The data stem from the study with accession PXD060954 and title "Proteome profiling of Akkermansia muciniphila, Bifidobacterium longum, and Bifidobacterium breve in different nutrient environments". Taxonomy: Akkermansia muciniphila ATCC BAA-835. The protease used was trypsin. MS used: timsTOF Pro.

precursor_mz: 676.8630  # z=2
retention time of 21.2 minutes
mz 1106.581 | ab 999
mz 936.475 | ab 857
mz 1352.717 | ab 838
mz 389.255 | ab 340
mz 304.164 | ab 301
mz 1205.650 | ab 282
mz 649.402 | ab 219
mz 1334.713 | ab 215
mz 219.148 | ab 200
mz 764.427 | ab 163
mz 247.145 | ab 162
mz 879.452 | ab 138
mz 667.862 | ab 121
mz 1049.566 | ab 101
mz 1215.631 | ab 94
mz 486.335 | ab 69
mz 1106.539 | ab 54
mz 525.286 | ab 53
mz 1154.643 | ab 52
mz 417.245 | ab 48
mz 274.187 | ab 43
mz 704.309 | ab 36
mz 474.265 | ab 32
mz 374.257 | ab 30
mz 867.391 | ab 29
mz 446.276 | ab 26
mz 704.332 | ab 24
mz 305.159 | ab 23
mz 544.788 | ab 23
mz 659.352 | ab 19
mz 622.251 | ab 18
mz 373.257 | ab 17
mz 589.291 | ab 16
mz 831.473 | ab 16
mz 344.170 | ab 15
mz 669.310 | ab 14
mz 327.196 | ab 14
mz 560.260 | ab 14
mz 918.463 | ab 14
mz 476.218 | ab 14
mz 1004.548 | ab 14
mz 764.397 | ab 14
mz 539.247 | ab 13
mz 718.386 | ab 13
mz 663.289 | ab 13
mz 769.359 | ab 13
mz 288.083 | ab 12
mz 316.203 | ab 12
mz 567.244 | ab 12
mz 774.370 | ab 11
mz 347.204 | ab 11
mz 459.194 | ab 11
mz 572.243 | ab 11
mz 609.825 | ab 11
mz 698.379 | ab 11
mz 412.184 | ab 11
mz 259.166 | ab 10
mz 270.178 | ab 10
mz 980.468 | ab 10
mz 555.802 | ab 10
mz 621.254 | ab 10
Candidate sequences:
1. FVGLGDDYLVVR - 99%
Mods: none | Theoretical neutral mass: 1351.7136 Da | Precursor error: -1.6 ppm | Bond coverage: 10 of 11 | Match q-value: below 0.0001 | Source protein: PA14 domain-containing protein (Amuc_1246, B2URI6) | Organism: Akkermansia muciniphila | Observed mass: 1351.711 Da | Residues whose order the peaks leave open: V11-R12
Fragment annotation:
| m/z | ion |
|---|---|
| 219.15 | a2 |
| 247.15 | b2 |
| 270.18 | internal VGL |
| 274.19 | y2 |
| 288.08 | internal GDD |
| 304.16 | b3 |
| 373.26 | y3 |
| 389.26 | a4 |
| 417.25 | b4 |
| 446.28 | a5 |
| 474.27 | b5 |
| 486.34 | y4 |
| 525.29 | y9++ |
| 544.79 | y10-H2O++ |
| 589.29 | b6 |
| 649.40 | y5 |
| 667.86 | precursor-H2O++ |
| 704.33 | b7 |
| 764.43 | y6 |
| 867.39 | b8 |
| 879.45 | y7 |
| 918.46 | y8-H2O |
| 936.48 | y8 |
| 980.47 | b9 |
| 1049.57 | y9 |
| 1106.58 | y10 |
| 1205.65 | y11 |
| 1352.72 | precursor |